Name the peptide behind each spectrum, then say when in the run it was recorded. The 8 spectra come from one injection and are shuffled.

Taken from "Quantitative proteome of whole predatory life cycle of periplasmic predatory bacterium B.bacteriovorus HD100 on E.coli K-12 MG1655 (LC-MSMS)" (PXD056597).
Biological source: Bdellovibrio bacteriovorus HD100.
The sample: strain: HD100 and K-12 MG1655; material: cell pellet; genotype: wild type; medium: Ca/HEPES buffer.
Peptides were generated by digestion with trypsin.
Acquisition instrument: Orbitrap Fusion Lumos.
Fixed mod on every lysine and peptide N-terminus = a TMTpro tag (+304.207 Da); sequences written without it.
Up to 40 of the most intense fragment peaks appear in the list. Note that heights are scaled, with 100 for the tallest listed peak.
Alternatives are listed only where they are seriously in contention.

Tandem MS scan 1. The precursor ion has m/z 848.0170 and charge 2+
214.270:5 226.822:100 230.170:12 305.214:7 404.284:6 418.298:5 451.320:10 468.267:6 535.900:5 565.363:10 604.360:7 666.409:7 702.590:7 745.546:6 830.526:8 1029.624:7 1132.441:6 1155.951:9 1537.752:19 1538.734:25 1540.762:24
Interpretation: VEALLQATGGK
Confidence: very high, 99%
Also possible: none close
Fragment matches:
214.270 5 ?
226.822 100 ?
230.170 12 ?
305.214 7 tag ion
404.284 6 b1
418.298 5 ?
451.320 10 y1
468.267 6 ?
535.900 5 ?
565.363 10 y3
604.360 7 b3
666.409 7 y4
702.590 7 ?
745.546 6 ?
830.526 8 b5
1029.624 7 b7
1132.441 6 ?
1155.951 9 ?
1537.752 19 ?
1538.734 25 ?
1540.762 24 ?
Retention time: 78.3 min

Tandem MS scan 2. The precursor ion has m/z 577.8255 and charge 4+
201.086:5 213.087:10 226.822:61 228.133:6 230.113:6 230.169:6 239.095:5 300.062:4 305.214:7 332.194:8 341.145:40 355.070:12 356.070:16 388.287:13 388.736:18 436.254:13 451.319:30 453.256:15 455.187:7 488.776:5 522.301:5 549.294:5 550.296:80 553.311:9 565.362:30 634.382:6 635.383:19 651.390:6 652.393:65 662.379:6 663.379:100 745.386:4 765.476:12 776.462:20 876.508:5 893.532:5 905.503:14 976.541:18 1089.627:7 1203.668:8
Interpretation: MNLLEALNPDQISNK
Confidence: very high, 99%
Also possible: none close
Fragment matches:
201.086 5 int EA
213.087 10 int PD
226.822 61 ?
228.133 6 int NL
230.113 6 ?
230.169 6 ?
239.095 5 ?
300.062 4 ?
305.214 7 tag ion
332.194 8 ?
341.145 40 int PDQ
355.070 12 ?
356.070 16 ?
388.287 13 ?
388.736 18 ?
436.254 13 b1
451.319 30 y1
453.256 15 ?
455.187 7 int NPDQ
488.776 5 ?
522.301 5 a2
549.294 5 ?
550.296 80 b2
553.311 9 y7(2+)
565.362 30 y2
634.382 6 y3-18
635.383 19 a3
651.390 6 ?
652.393 65 y3
662.379 6 ?
663.379 100 b3
745.386 4 ?
765.476 12 y4
776.462 20 b4
876.508 5 y5-17
893.532 5 y5
905.503 14 b5
976.541 18 b6
1089.627 7 b7
1203.668 8 b8
Retention time: 87.6 min

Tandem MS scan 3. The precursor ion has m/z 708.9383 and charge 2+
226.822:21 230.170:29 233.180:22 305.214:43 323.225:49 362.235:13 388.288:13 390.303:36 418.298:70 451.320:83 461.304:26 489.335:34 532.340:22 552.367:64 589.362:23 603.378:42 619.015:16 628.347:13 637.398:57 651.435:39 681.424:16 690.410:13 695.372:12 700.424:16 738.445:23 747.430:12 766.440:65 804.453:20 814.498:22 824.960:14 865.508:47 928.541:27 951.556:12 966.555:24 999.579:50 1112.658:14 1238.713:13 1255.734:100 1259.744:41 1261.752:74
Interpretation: IANYVTK
Confidence: very high, 99%
Also possible: none close
Fragment matches:
226.822 21 ?
230.170 29 ?
233.180 22 ?
305.214 43 tag ion
323.225 49 ?
362.235 13 ?
388.288 13 ?
390.303 36 a1
418.298 70 b1
451.320 83 y1
461.304 26 ?
489.335 34 b2
532.340 22 ?
552.367 64 y2
589.362 23 ?
603.378 42 b3
619.015 16 ?
628.347 13 ?
637.398 57 ?
651.435 39 y3
681.424 16 ?
690.410 13 ?
695.372 12 ?
700.424 16 precursor-17(2+)
738.445 23 a4
747.430 12 ?
766.440 65 b4
804.453 20 ?
814.498 22 y4
824.960 14 ?
865.508 47 b5
928.541 27 y5
951.556 12 ?
966.555 24 b6
999.579 50 y6
1112.658 14 ?
1238.713 13 ?
1255.734 100 ?
1259.744 41 ?
1261.752 74 ?
Retention time: 61.5 min

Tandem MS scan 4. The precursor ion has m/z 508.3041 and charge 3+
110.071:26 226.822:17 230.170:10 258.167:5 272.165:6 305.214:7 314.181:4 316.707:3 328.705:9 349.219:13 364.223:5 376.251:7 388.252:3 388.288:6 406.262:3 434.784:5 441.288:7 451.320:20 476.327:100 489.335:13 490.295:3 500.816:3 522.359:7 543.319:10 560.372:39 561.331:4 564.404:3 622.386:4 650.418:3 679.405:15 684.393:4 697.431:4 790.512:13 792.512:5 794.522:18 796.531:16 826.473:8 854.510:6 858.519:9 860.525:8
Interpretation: ALAHFGGNK
Confidence: very high, 99%
Also possible: none close
Fragment matches:
110.071 26 H immonium
226.822 17 ?
230.170 10 ?
258.167 5 ?
272.165 6 ?
305.214 7 tag ion
314.181 4 ?
316.707 3 ?
328.705 9 ?
349.219 13 b4(2+)
364.223 5 ?
376.251 7 b1
388.252 3 ?
388.288 6 ?
406.262 3 ?
434.784 5 ?
441.288 7 ?
451.320 20 y1
476.327 100 ?
489.335 13 b2
490.295 3 ?
500.816 3 ?
522.359 7 ?
543.319 10 ?
560.372 39 b3
561.331 4 ?
564.404 3 ?
622.386 4 y3
650.418 3 ?
679.405 15 y4
684.393 4 ?
697.431 4 b4
790.512 13 ?
792.512 5 ?
794.522 18 ?
796.531 16 ?
826.473 8 y5
854.510 6 ?
858.519 9 ?
860.525 8 ?
Retention time: 52.0 min

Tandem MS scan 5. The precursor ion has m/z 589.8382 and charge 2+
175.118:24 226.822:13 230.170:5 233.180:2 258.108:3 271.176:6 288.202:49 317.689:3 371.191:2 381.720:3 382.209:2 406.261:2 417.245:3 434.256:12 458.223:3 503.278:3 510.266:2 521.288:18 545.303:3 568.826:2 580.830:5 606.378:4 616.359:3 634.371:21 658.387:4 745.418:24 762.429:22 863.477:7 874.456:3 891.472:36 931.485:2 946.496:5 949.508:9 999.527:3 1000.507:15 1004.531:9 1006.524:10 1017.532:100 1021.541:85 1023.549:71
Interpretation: ESIQELR
Confidence: very high, 99%
Also possible: none close
Fragment matches:
175.118 24 y1
226.822 13 ?
230.170 5 ?
233.180 2 ?
258.108 3 int QE
271.176 6 y2-17
288.202 49 y2
317.689 3 ?
371.191 2 int IQE
381.720 3 ?
382.209 2 ?
406.261 2 a1
417.245 3 y3
434.256 12 b1
458.223 3 int SIQE
503.278 3 b2-18
510.266 2 ?
521.288 18 b2
545.303 3 y4
568.826 2 ?
580.830 5 precursor-18(2+)
606.378 4 a3
616.359 3 b3-18
634.371 21 b3
658.387 4 y5
745.418 24 y6
762.429 22 b4
863.477 7 a5
874.456 3 ?
891.472 36 b5
931.485 2 ?
946.496 5 ?
949.508 9 ?
999.527 3 ?
1000.507 15 ?
1004.531 9 ?
1006.524 10 ?
1017.532 100 ?
1021.541 85 ?
1023.549 71 ?
Retention time: 46.0 min

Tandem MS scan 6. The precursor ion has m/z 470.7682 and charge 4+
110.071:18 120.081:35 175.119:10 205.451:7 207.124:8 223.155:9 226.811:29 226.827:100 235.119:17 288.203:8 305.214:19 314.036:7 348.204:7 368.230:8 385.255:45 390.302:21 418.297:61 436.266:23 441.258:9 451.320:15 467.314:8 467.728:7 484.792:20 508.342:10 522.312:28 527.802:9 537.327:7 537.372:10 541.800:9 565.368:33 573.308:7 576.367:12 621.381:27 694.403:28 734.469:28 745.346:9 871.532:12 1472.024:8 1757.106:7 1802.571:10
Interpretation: LFEM(+15.99)APHLVHPLR
Confidence: very high, 99%
Also possible: none close
Fragment matches:
110.071 18 H immonium
120.081 35 F immonium
175.119 10 y1
205.451 7 ?
207.124 8 int PH-28
223.155 9 ?
226.811 29 ?
226.827 100 ?
235.119 17 int PH
288.203 8 y2
305.214 19 tag ion
314.036 7 ?
348.204 7 int PHL
368.230 8 y3-17
385.255 45 y3
390.302 21 a1
418.297 61 b1
436.266 23 y7(2+)
441.258 9 ?
451.320 15 ?
467.314 8 ?
467.728 7 ?
484.792 20 y8(2+)
508.342 10 ?
522.312 28 y4
527.802 9 ?
537.327 7 ?
537.372 10 a2
541.800 9 ?
565.368 33 b2
573.308 7 ?
576.367 12 ?
621.381 27 y5
694.403 28 b3
734.469 28 y6
745.346 9 ?
871.532 12 y7
1472.024 8 ?
1757.106 7 ?
1802.571 10 ?
Retention time: 67.1 min

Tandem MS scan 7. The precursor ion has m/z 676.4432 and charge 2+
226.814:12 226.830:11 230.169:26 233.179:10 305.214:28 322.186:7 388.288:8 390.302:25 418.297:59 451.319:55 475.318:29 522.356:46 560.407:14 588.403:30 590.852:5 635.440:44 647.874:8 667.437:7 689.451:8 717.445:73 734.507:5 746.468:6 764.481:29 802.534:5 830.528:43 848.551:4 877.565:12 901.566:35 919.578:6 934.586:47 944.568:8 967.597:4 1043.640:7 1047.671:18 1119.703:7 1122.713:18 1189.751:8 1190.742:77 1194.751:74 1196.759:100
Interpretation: LGLELAK
Confidence: very high, 99%
Also possible: none close
Fragment matches:
226.814 12 ?
226.830 11 ?
230.169 26 ?
233.179 10 ?
305.214 28 tag ion
322.186 7 ?
388.288 8 ?
390.302 25 a1
418.297 59 b1
451.319 55 y1
475.318 29 b2
522.356 46 y2
560.407 14 a3
588.403 30 b3
590.852 5 ?
635.440 44 y3
647.874 8 ?
667.437 7 precursor-18(2+)
689.451 8 a4
717.445 73 b4
734.507 5 ?
746.468 6 y4-18
764.481 29 y4
802.534 5 a5
830.528 43 b5
848.551 4 ?
877.565 12 y5
901.566 35 b6
919.578 6 ?
934.586 47 y6
944.568 8 ?
967.597 4 ?
1043.640 7 ?
1047.671 18 ?
1119.703 7 ?
1122.713 18 ?
1189.751 8 ?
1190.742 77 ?
1194.751 74 ?
1196.759 100 ?
Probably mixed in: AVLEVAGVHNVLAK, 3+, precursor 676.75. Ions: 734.507: y4, 848.551: y5, 944.568: b7, 1043.640: b8
Retention time: 73.8 min

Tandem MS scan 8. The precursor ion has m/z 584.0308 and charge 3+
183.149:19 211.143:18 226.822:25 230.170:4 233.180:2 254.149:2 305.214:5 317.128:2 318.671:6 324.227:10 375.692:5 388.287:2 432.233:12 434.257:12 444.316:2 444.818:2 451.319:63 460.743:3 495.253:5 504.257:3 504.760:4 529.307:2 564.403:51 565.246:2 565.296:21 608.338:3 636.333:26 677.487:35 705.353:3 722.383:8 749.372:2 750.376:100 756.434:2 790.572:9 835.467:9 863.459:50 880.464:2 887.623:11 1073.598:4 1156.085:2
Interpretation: EMANLPILLK
Confidence: very high, 99%
Also possible: none close
Fragment matches:
183.149 19 int LP-28
211.143 18 int LP
226.822 25 ?
230.170 4 ?
233.180 2 ?
254.149 2 ?
305.214 5 tag ion
317.128 2 int MAN
318.671 6 ?
324.227 10 int LPI
375.692 5 ?
388.287 2 ?
432.233 12 ?
434.257 12 b1
444.316 2 y5(2+)
444.818 2 ?
451.319 63 y1
460.743 3 ?
495.253 5 ?
504.257 3 ?
504.760 4 ?
529.307 2 ?
564.403 51 y2
565.246 2 ?
565.296 21 b2
608.338 3 a3
636.333 26 b3
677.487 35 y3
705.353 3 ?
722.383 8 a4
749.372 2 ?
750.376 100 b4
756.434 2 ?
790.572 9 y4
835.467 9 a5
863.459 50 b5
880.464 2 ?
887.623 11 y5
1073.598 4 b7
1156.085 2 ?
Retention time: 86.5 min